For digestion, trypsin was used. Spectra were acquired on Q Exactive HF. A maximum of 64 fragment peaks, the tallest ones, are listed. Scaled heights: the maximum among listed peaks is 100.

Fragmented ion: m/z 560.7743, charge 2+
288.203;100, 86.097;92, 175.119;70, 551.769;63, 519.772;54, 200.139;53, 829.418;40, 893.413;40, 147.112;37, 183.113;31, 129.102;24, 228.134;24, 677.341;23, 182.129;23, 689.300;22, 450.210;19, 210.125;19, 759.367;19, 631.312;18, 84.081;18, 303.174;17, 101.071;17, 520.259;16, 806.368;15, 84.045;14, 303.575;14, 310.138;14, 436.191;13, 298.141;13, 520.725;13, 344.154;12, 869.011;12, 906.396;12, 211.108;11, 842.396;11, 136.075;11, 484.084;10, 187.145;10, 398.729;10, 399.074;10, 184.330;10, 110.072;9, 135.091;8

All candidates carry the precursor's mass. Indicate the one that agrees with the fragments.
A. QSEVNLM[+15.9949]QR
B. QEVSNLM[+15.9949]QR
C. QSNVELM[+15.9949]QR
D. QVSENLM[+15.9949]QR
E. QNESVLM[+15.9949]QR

Final answer: D, QVSENLM[+15.9949]QR.

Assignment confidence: almost certain
Fragment matches:
* 84.045 = imm E-H2O
* 86.097 = imm L/I
* 101.071 = a1
* 175.119 = y1
* 200.139 = a2
* 210.125 = b2-H2O
* 211.108 = b2-NH3
* 228.134 = b2
* 298.141 = b3-NH3
* 303.174 = y2
* 450.210 = y3
* 551.769 = prec-H2O++
* 677.341 = y5
* 806.368 = y6
* 829.418 = y7-CH4SO
* 893.413 = y7